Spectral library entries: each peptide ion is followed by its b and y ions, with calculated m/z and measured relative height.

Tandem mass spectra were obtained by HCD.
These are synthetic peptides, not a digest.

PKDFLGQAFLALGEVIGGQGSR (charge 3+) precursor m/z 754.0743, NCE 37
175.119 20 = y1+
226.155 12 = b2+
262.151 2 = y2+
319.172 6 = y3+
341.182 4 = b3+
429.229 3 = b8++
447.231 5 = y4+
480.249 2 = y10++
488.250 5 = b4+
502.764 2 = b9++
504.252 21 = y5+
536.791 2 = y11++
561.274 100 = y6+
572.309 2 = y12++
594.824 2 = b11++
601.334 10 = b5+
651.366 2 = b12++
658.356 9 = b6+
674.358 80 = y7+
773.426 34 = y8+
786.414 12 = b7+
830.444 2 = y17++
857.452 17 = b8+
902.469 18 = y9+
959.490 76 = y10+
971.525 2 = b19++
1004.520 16 = b9+
1072.575 22 = y11+
1117.604 8 = b10+
1143.612 16 = y12+
1188.641 12 = b11+
1256.696 5 = y13+
1301.725 2 = b12+
1358.747 1 = b13+
1487.789 3 = b14+
1586.858 1 = b15+

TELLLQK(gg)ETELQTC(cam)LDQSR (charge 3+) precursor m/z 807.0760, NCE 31
175.119 8 = y1+
231.098 100 = b2+
262.151 9 = y2+
344.182 77 = b3+
389.679 3 = y6++
390.210 25 = y3+
440.203 4 = y7++
457.266 27 = b4+
505.237 30 = y4+
560.774 3 = y9++
570.350 8 = b5+
618.321 26 = y5+
698.408 5 = b6+
778.351 48 = y6+
861.410 23 = y13++
879.399 82 = y7+
925.439 8 = y14++
940.546 5 = b7+
981.981 13 = y15++
1007.457 47 = y8+
1038.523 9 = y16++
1069.589 7 = b8+
1095.065 7 = y17++
1120.542 22 = y9+
1249.584 10 = y10+
1299.679 3 = b10+
1350.632 11 = y11+
1479.674 8 = y12+

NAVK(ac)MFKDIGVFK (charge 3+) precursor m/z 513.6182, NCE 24
147.113 3 = y1+
186.087 13 = b2+
285.156 4 = b3+
294.181 4 = y2+
403.742 3 = y7++
450.271 10 = y4+
477.276 6 = y8++
542.797 6 = y9++
563.355 5 = y5+
627.849 60 = y10++
677.384 100 = y11++
678.382 9 = y6+
712.902 30 = y12++
1084.586 3 = y9+

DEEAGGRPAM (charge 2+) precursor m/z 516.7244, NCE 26
150.058 8 = y1+
245.077 74 = b2+
294.650 2 = y6++
318.148 15 = y3+
374.119 41 = b3+
394.690 5 = y8++
445.157 14 = b4+
502.178 4 = b5+
531.271 17 = y5+
588.292 100 = y6+
659.329 91 = y7+
715.301 13 = b7+
788.372 60 = y8+
883.390 4 = b9+

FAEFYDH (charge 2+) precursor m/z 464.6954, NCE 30
156.077 91 = y1+
219.113 100 = b2+
271.104 80 = y2+
348.155 22 = b3+
434.167 55 = y3+
581.235 63 = y4+
710.278 96 = y5+
781.315 74 = y6+

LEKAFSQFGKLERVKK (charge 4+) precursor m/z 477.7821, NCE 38
147.113 100 = y1+
243.134 54 = b2+
265.692 1 = y4++
275.208 32 = y2+
319.878 2 = y8+++
338.687 2 = b6++
368.901 9 = y9+++
371.229 7 = b3+
374.276 10 = y3+
386.756 16 = y6++
402.716 2 = b7++
417.236 5 = b11+++
440.598 3 = y11+++
442.266 26 = b4+
450.803 21 = y7++
476.250 8 = b8++
479.314 72 = y8++
530.377 28 = y4+
552.848 63 = y9++
555.998 8 = y14+++
589.334 10 = b5+
616.877 10 = y10++
659.420 54 = y5+
660.393 62 = y11++
676.366 8 = b6+
733.928 31 = y12++
769.446 48 = y13++
772.504 97 = y6+
804.425 5 = b7+
900.599 15 = y7+
957.620 47 = y8+
1104.689 28 = y9+
1232.747 2 = y10+
1319.779 6 = y11+

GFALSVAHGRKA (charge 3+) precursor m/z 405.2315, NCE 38
205.097 47 = b2+
218.150 50 = y2+
276.134 7 = b3+
284.669 59 = y5++
320.188 43 = y6++
369.722 16 = y7++
374.251 10 = y3+
413.238 35 = y8++
431.272 62 = y4+
469.780 16 = y9++
505.299 39 = y10++
568.331 83 = y5+
639.369 100 = y6+
738.437 23 = y7+
825.469 55 = y8+

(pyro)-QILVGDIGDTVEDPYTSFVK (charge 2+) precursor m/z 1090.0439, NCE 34
147.113 17 = y1+
246.181 9 = y2+
338.207 70 = b3+
393.250 8 = y3+
437.276 59 = b4+
480.282 20 = y4+
494.297 11 = b5+
581.329 25 = y5+
609.324 26 = b6+
722.408 5 = b7+
744.393 4 = y6+
779.430 3 = b8+
841.445 100 = y7+
956.472 25 = y8+
1085.515 32 = y9+
1184.583 15 = y10+
1285.631 16 = y11+
1400.658 8 = y12+
1457.679 33 = y13+
1570.764 7 = y14+
1742.812 6 = y16+

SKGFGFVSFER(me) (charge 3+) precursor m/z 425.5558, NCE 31
189.135 17 = y1+
216.134 4 = b2+
233.126 2 = y3++
276.642 2 = y4++
318.177 20 = y2+
420.224 3 = b4+
465.246 27 = y3+
477.246 6 = b5+
552.278 100 = y4+
624.314 30 = b6+
651.346 13 = y5+
723.382 3 = b7+

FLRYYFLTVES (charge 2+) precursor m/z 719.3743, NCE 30
106.050 27 = y1+
235.092 51 = y2+
261.160 13 = b2+
334.161 13 = y3+
417.261 18 = b3+
435.209 7 = y4+
445.732 13 = b6++
502.274 7 = b7++
552.797 24 = b8++
580.324 16 = b4+
602.332 4 = b9++
743.388 31 = b5+
890.456 64 = b6+
1003.540 73 = b7+
1104.588 100 = b8+
1203.656 53 = b9+
1332.699 2 = b10+

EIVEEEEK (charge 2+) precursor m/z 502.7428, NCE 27
147.113 6 = y1+
243.134 20 = b2+
276.155 10 = y2+
342.202 2 = b3+
381.679 45 = y6++
405.198 10 = y3+
438.221 1 = y7++
534.241 41 = y4+
663.283 100 = y5+
762.352 94 = y6+
875.436 2 = y7+

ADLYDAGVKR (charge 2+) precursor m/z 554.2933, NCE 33
175.119 19 = y1+
187.071 13 = b2+
265.674 4 = y5++
300.155 24 = b3+
303.214 6 = y2+
323.188 5 = y6++
404.719 24 = y7++
459.304 23 = y4+
461.261 23 = y8++
463.219 2 = b4+
518.775 11 = y9++
530.341 62 = y5+
578.246 3 = b5+
645.368 100 = y6+
808.431 90 = y7+
921.515 20 = y8+
1036.542 4 = y9+